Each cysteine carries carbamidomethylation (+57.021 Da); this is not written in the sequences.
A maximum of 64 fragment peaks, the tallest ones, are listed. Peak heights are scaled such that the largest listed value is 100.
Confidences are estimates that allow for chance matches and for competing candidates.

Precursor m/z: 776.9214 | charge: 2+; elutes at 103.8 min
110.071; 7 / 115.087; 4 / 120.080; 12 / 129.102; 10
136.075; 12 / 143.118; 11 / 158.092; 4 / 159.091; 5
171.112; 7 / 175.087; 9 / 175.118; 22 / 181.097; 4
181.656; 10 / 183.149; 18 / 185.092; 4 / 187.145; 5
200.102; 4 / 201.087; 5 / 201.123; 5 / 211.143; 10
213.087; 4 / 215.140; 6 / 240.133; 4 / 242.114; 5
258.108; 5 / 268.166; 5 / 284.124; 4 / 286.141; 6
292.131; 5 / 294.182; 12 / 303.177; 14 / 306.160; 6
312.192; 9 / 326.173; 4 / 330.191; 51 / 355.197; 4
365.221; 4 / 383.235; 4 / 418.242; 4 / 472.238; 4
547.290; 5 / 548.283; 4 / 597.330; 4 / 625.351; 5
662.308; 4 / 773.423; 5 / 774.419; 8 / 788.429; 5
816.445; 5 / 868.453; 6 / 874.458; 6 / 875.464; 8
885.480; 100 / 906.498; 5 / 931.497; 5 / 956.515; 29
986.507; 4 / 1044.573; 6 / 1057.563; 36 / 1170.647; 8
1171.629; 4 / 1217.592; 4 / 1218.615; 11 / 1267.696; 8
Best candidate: GLDPLTAPGSIVEGAR, probability 99%
Mods: none; Precursor error: +1.7 ppm; Explained intensity: 58%; Bonds covered: 9 of 15; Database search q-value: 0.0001; Neutral mass: 1551.828 Da; Order not shown by the fragments: G1-L2, G9-E13, G14-A15
Annotation:
110.071; 7 unknown / 115.087; 4 unknown / 120.080; 12 unknown / 129.102; 10 unknown
136.075; 12 unknown / 143.118; 11 a2 / 158.092; 4 y1-NH3 / 159.091; 5 unknown
171.112; 7 b2 / 175.087; 9 unknown / 175.118; 22 y1 / 181.097; 4 unknown
181.656; 10 unknown / 183.149; 18 int. PL-CO / 185.092; 4 int. DP-CO / 187.145; 5 int. LT-CO
200.102; 4 unknown / 201.087; 5 unknown / 201.123; 5 int. SI / 211.143; 10 int. PL
213.087; 4 int. DP / 215.140; 6 int. LT / 240.133; 4 unknown / 242.114; 5 int. PGS
258.108; 5 int. EGA / 268.166; 5 unknown / 284.124; 4 unknown / 286.141; 6 b3
292.131; 5 unknown / 294.182; 12 int. PLT-H2O / 303.177; 14 y3 / 306.160; 6 unknown
312.192; 9 int. PLT / 326.173; 4 int. LDP / 330.191; 51 unknown / 355.197; 4 int. PGSI
365.221; 4 unknown / 383.235; 4 unknown / 418.242; 4 unknown / 472.238; 4 unknown
547.290; 5 unknown / 548.283; 4 unknown / 597.330; 4 b6 / 625.351; 5 y13-H2O^2
662.308; 4 unknown / 773.423; 5 unknown / 774.419; 8 unknown / 788.429; 5 y8
816.445; 5 unknown / 868.453; 6 y9-NH3 / 874.458; 6 unknown / 875.464; 8 unknown
885.480; 100 y9 / 906.498; 5 unknown / 931.497; 5 unknown / 956.515; 29 y10
986.507; 4 unknown / 1044.573; 6 unknown / 1057.563; 36 y11 / 1170.647; 8 y12
1171.629; 4 unknown / 1217.592; 4 unknown / 1218.615; 11 unknown / 1267.696; 8 y13

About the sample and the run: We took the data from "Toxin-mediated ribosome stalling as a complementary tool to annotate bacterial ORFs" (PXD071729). Species sampled: Mycobacterium tuberculosis H37Rv. Protein digestion was performed with trypsin. Acquisition instrument: Orbitrap Eclipse.